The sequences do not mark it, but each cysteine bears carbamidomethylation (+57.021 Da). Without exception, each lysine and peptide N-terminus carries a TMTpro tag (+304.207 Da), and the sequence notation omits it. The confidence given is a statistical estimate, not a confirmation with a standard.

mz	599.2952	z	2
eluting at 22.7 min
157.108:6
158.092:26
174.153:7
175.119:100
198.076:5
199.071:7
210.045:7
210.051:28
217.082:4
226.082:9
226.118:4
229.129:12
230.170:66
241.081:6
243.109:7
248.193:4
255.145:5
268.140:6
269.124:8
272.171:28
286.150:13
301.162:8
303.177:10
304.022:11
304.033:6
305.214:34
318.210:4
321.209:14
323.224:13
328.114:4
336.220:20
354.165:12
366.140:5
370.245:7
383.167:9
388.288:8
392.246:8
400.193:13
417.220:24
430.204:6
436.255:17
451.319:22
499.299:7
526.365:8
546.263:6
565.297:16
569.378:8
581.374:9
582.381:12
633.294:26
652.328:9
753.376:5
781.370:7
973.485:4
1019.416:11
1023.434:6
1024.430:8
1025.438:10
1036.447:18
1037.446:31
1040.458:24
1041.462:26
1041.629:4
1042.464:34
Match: MESENQR
Assignment confidence: 99%
Also possible: none close
PTMs: only the fixed ones
Molecular formula: C41[13C]7H81N13[15N]2O18S
Monoisotopic mass: 1196.5780 Da
Precursor mass error: -1.8 ppm
Intensity explained: 35%
Backbone bonds with an ion: 6 of 6
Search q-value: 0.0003
Measured neutral mass: 1196.576 Da
Residues the ladder does not order: none
Peak assignments: 175.12 -> y1, 303.18 -> y2, 417.22 -> y3, 546.26 -> y4, 633.29 -> y5, 436.26 -> b1, 565.30 -> b2, 652.33 -> b3, 781.37 -> b4, 157.11 -> y1-H2O, 158.09 -> y1-NH3, 286.15 -> y2-NH3, 400.19 -> y3-NH3, 753.38 -> a4, 305.21 -> whole tag

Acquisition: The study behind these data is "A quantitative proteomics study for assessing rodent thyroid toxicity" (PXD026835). The sample was sourced from Rattus norvegicus. Tissue lysed in RIPA buffer with inhibitors; SP3 digestion with trypsin; TMTpro 16-plex labelling; two fractions; nano-LC (UltiMate 3000, NanoMate ESI) on Q Exactive HF, top-15 data-dependent acquisition. Sample details: strain: Wistar (RjHan:WI), male; material: liver; fraction: 2. enzyme=trypsin. Instrument and fragmentation method: Q Exactive HF, HCD.